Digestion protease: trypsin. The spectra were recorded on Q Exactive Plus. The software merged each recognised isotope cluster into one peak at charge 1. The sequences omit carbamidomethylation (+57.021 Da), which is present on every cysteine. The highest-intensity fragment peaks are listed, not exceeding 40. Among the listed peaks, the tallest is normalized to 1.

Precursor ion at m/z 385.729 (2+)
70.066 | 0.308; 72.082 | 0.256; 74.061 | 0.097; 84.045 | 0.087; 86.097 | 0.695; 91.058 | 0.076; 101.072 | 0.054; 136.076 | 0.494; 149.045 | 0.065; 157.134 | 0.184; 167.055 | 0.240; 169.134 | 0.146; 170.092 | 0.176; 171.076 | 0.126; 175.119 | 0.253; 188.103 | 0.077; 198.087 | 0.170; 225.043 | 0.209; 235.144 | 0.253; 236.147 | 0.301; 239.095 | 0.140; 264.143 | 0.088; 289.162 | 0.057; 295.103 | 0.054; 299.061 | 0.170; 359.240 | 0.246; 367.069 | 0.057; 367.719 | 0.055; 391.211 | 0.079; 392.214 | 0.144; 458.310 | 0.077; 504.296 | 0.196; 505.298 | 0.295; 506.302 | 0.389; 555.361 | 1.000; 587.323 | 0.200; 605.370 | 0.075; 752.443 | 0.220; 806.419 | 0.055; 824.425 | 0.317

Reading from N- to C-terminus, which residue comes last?
R (arginine).

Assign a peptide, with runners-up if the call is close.
1) QSPVAIR, probability 0.95

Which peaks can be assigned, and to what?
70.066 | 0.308 imm(P); 72.082 | 0.256 imm(V); 74.061 | 0.097 ?; 84.045 | 0.087 imm(Q-NH3); 86.097 | 0.695 imm(L/I); 91.058 | 0.076 ?; 101.072 | 0.054 a1; 136.076 | 0.494 ?; 149.045 | 0.065 ?; 157.134 | 0.184 ?; 167.055 | 0.240 ?; 169.134 | 0.146 ?; 170.092 | 0.176 ?; 171.076 | 0.126 ?; 175.119 | 0.253 y1; 188.103 | 0.077 a2; 198.087 | 0.170 b2-H2O; 225.043 | 0.209 ?; 235.144 | 0.253 ?; 236.147 | 0.301 ?; 239.095 | 0.140 ?; 264.143 | 0.088 ?; 289.162 | 0.057 ?; 295.103 | 0.054 ?; 299.061 | 0.170 ?; 359.240 | 0.246 y3; 367.069 | 0.057 ?; 367.719 | 0.055 ?; 391.211 | 0.079 ?; 392.214 | 0.144 ?; 458.310 | 0.077 y4; 504.296 | 0.196 ?; 505.298 | 0.295 ?; 506.302 | 0.389 ?; 555.361 | 1.000 y5; 587.323 | 0.200 ?; 605.370 | 0.075 ?; 752.443 | 0.220 ?; 806.419 | 0.055 ?; 824.425 | 0.317 ?